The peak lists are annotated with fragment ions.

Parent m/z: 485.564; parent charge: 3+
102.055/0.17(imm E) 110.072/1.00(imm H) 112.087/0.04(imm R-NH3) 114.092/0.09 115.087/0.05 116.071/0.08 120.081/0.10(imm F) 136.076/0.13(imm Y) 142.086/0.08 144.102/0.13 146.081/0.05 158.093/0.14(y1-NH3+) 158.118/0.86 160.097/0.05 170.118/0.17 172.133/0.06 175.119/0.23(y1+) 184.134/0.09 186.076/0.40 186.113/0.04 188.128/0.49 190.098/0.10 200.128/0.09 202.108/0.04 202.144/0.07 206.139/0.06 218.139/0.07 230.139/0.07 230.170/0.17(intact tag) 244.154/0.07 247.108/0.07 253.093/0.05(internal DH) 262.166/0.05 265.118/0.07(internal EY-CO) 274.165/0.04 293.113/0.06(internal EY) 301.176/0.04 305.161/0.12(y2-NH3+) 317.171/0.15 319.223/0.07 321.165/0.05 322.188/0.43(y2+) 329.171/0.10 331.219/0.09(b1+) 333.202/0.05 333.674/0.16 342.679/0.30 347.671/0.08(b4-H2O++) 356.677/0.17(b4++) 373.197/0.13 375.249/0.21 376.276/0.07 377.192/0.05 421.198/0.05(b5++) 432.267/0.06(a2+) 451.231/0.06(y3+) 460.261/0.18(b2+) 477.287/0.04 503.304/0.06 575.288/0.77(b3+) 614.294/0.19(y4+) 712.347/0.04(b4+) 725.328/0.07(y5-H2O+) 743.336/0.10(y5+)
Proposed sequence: (+229.16)-TEDHEYEFR (99%)
Mods: a TMT 6/10/11-plex tag on the N-terminus | Chemical formula: C61[13C]4H92N15[15N]O22 | Calculated mass: 1453.6677 Da | Intensity explained: 48% | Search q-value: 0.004 | Source protein: Titin (Ttn, A2ASS6) | Location: 25673-25681 | Species: Mus musculus | Peptide ends: one end was not made by the enzyme

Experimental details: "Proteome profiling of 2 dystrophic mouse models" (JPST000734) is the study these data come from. The specimen is from Mus musculus. Sample details: strain: C57BL/6 background; material: tibialis anterior muscle; health: mixed: healthy and Duchenne muscular dystrophy models; time: 16 weeks of age; multiplexed genotypes: wild type, mdx, mdx52 (3 mice each); fraction: IEF fraction 37. Proteins were subjected to digestion with trypsin. Measured on Q Exactive (HCD).